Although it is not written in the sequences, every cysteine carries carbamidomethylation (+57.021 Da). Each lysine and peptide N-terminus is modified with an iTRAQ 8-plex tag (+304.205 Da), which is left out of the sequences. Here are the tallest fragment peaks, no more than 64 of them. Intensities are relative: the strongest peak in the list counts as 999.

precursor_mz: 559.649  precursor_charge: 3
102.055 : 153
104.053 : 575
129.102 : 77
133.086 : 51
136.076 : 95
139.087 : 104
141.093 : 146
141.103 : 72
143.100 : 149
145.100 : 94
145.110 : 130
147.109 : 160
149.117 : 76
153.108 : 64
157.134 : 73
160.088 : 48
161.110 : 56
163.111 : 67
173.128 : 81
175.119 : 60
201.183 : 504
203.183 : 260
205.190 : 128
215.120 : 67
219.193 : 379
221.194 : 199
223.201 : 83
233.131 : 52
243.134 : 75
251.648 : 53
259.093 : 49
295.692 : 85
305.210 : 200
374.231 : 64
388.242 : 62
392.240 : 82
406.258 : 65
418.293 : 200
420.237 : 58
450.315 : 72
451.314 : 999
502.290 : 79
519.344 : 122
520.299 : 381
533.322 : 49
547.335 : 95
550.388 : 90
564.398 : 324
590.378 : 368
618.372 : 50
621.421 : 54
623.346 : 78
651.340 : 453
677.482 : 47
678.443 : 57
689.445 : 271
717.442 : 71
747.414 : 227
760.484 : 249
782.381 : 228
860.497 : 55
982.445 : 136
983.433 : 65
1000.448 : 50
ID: SQMMMSLLK, 0.99
Chemical formula: C58[13C]14H129N17[15N]2O19S3; Monoisotopic mass: 1675.9285 Da; Cleavages seen: 7 of 8; From protein: Beta-lactamase class A catalytic domain-containing protein (MAE_07070, B0JQ70); Location: 216-224; Precursor neutral mass: 1675.925 Da
Peak annotations: Imm-M = 104.05, cleaved tag = 305.21, b1 = 392.24, y1 = 451.31, b2-H2O = 502.29, b2 = 520.30, y2 = 564.40, a3 = 623.35, b3 = 651.34, y3 = 677.48, b4 = 782.38, b6-H2O = 982.45, b6 = 1000.45

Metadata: The sample was prepared from Microcystis aeruginosa. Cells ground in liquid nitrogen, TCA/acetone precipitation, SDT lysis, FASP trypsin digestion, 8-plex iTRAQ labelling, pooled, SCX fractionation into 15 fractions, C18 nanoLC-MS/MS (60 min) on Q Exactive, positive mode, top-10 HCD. Sample details: strain: FACHB-905; material: cells; medium: BG-11 with varied phosphorus; time: 7 days; mixed conditions: phosphorus 5.4 mg/L (2 replicates), 0.054 mg/L (3 replicates), 0 mg/L (3 replicates); fraction: SCX fraction 6. The enzyme used for digestion was trypsin. Spectra were acquired by HCD fragmentation; the instrument was Q Exactive HF.